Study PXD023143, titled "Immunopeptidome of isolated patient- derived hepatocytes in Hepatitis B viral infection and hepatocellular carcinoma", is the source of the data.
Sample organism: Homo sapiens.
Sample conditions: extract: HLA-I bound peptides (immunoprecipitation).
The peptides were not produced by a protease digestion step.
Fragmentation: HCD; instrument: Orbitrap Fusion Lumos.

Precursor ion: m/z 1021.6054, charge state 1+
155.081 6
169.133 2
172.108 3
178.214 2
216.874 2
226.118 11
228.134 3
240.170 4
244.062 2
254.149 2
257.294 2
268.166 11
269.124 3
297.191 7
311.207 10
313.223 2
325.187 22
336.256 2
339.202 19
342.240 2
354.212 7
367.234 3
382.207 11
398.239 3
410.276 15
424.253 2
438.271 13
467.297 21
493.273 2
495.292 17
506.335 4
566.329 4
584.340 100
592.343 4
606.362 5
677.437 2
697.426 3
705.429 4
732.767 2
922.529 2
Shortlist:
1) VPGAIPGIGGIA, probability 99%
Mods: none; Calculated mass: 1020.5968 Da; Precursor mass error: +1.3 ppm; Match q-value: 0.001; Source protein: Elastin (ELN, P15502); Neutral mass: 1020.598 Da; Residues the ladder does not order: P2-G3, P6-G7, G9-A12
Interpreted peaks: 155.081 -> int(PG); 169.133 -> a2; 226.118 -> int(PGA); 228.134 -> int(GIG); 254.149 -> b3; 268.166 -> int(IPG); 297.191 -> a4; 325.187 -> b4; 339.202 -> int(PGAI); 382.207 -> int(PGIGG); 410.276 -> a5; 438.271 -> b5; 493.273 -> int(PGAIPG); 495.292 -> int(PGIGGI); 584.340 -> y7; 592.343 -> b7; 677.437 -> a8; 697.426 -> y8; 705.429 -> b8; 922.529 -> y11